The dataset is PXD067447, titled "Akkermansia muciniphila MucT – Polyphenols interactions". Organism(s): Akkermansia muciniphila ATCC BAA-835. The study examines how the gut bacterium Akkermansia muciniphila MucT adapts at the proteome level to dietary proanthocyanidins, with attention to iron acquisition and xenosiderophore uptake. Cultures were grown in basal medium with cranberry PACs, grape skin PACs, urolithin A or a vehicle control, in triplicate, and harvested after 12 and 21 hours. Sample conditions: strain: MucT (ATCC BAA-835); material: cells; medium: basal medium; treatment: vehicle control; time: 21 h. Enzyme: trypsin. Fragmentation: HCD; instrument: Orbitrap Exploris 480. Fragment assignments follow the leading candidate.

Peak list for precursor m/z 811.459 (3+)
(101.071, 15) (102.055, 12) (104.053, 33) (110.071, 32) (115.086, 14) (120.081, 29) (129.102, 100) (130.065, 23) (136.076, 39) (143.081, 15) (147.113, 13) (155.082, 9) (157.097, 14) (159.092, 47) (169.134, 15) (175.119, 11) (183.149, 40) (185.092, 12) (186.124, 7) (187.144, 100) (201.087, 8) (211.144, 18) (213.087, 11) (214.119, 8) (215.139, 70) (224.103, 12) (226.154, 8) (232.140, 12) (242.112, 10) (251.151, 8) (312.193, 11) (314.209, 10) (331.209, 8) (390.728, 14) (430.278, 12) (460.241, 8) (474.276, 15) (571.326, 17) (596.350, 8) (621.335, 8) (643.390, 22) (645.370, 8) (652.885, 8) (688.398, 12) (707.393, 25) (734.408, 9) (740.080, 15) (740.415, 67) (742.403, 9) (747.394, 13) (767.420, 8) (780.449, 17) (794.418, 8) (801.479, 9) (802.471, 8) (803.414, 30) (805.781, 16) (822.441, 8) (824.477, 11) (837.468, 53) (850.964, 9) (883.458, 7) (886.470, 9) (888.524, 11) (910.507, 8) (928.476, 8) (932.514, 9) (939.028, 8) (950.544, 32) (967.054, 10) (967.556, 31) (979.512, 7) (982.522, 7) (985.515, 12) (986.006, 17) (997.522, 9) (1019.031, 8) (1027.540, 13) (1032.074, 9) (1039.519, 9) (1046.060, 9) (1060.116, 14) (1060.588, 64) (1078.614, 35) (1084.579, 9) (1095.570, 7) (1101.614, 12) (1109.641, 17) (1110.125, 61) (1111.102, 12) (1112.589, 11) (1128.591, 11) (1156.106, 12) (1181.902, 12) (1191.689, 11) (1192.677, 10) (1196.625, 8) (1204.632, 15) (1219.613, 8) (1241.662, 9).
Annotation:
175.119 y(1)
232.140 y(2)
331.209 y(3)
430.278 y(4)
643.390 y(6)
780.449 y(7)
390.728 y(7)++
837.468 y(8)
950.544 y(9)
1078.614 y(10)
1191.689 y(11)
596.350 y(11)++
652.885 y(12)++
767.420 y(14)++
967.054 y(18)++
740.080 y(21)+++
215.139 b(2)
314.209 b(3)
1128.591 b(11)
1241.662 b(12)
621.335 b(12)++
997.522 b(10)-NH3
187.144 a(2)
805.781 precursor-NH3+++
101.071 imm Q
102.055 imm E
110.071 imm H
Interpretation: TIVGEGTKIDNLIQLGHNVVVGR - 99%
Molecular formula: C106H182N32O33; Calculated mass: 2431.3547 Da; Bond coverage: 15 of 22; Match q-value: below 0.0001; Source protein: UDP-3-O-acylglucosamine N-acyltransferase (lpxD, B2UND2); Residues: 227-249; Protein's organism: Akkermansia muciniphila; Precursor neutral mass: 2431.355 Da